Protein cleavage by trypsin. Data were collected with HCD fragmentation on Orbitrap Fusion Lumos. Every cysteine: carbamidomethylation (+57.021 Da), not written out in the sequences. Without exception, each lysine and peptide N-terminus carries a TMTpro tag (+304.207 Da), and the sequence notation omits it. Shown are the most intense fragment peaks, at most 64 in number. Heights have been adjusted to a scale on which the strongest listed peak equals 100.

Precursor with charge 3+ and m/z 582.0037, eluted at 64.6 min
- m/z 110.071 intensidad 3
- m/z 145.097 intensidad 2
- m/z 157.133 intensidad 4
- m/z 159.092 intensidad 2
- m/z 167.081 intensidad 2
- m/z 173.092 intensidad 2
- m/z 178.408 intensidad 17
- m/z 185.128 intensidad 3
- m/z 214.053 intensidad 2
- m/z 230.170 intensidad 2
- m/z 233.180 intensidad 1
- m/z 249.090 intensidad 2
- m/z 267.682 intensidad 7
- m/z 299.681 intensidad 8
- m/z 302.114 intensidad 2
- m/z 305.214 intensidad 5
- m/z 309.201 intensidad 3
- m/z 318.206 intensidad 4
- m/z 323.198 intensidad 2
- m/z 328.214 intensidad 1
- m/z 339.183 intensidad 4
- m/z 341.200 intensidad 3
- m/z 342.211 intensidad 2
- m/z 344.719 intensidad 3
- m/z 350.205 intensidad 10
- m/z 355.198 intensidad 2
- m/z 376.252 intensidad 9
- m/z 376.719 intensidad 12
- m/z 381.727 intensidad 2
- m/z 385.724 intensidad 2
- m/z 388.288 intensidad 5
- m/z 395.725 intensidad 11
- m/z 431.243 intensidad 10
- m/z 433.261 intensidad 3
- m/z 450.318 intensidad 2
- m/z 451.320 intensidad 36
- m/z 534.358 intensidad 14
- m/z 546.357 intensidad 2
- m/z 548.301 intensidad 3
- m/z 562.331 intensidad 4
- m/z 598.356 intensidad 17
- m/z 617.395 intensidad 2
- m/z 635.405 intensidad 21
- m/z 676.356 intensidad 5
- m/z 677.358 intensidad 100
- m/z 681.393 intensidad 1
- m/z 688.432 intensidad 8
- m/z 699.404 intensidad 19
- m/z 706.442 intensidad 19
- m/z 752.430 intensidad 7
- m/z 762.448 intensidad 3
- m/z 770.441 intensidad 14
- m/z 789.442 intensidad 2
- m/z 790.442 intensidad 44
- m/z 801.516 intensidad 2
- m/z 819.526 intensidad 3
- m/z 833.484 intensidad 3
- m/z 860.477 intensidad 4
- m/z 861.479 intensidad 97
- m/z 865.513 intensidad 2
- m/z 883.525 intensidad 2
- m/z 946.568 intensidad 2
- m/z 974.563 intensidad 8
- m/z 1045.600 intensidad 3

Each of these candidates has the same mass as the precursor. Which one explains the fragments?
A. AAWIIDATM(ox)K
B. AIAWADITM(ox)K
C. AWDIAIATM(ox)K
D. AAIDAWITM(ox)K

C; AWDIAIATM(ox)K. b and y ions matched: 10 for A, 7 for B, 15 for C and 7 for D.

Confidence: 0.99
Annotated peaks: 145.097 is int(AT-CO); 157.133 is int(IA-CO); 159.092 is Imm-W; 173.092 is int(AT); 185.128 is int(IA); 249.090 is int(TM(ox)); 267.682 is y2-CH4SO²⁺; 299.681 is y2²⁺; 302.114 is int(WD); 305.214 is intact tag; 318.206 is y3-CH4SO²⁺; 341.200 is y3-H2O²⁺; 350.205 is y3²⁺; 376.252 is b1; 376.719 is y4-H2O²⁺; 385.724 is y4²⁺; 433.261 is y5-H2O²⁺; 451.320 is y1; 534.358 is y2-CH4SO; 562.331 is b2; 598.356 is y2; 635.405 is y3-CH4SO; 677.358 is b3; 681.393 is y3-H2O; 699.404 is y3; 706.442 is y4-CH4SO; 752.430 is y4-H2O; 762.448 is a4; 770.441 is y4; 790.442 is b4; 819.526 is y5-CH4SO; 833.484 is a5; 861.479 is b5; 865.513 is y5-H2O; 883.525 is y5; 946.568 is a6; 974.563 is b6; 1045.600 is b7